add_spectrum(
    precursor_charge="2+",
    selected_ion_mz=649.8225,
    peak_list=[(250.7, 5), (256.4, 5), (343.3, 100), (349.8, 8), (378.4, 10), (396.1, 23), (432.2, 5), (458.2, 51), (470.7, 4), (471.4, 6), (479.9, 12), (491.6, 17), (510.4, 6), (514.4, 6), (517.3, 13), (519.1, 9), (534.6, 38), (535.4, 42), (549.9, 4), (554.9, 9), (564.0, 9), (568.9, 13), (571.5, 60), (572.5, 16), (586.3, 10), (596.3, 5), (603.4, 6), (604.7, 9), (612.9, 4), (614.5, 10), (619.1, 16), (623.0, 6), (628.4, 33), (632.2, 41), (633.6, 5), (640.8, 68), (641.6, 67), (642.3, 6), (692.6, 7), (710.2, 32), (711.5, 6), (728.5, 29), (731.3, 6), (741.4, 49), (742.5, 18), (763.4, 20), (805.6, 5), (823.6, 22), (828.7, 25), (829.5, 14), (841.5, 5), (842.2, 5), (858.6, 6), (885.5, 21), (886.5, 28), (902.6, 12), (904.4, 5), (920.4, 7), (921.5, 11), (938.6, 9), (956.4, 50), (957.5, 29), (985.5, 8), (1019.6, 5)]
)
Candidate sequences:
  DGGPSGSGILDPAR [near certain]
PTMs: none
Calculated mass: 1297.6262 Da
Mass error: +3.2 ppm
Measured neutral mass: 1297.630 Da
Cleavage: one end was not made by the enzyme
Ion assignments:
- y3, 343.3
- b5-H2O, 396.1
- y4, 458.2
- b6, 471.4
- y11++, 535.4
- y12++, 564.0
- y5, 571.5
- y5 isotope, 572.5
- precursor-H2O++, 640.8
- b9, 728.5
- y7, 741.4
- y7 isotope, 742.5
- y8, 828.7
- b10, 841.5
- y9, 885.5
- b11-H2O, 938.6
- b11, 956.4
- b11 isotope, 957.5

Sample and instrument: Sample from Serendipita vermifera MAFF 305830. Recorded for this sample: method: 2D LC-MS/MS, LTQ Orbitrap. The protease here was trypsin. Fragments were measured at unit resolution, so match them within 0.5 m/z.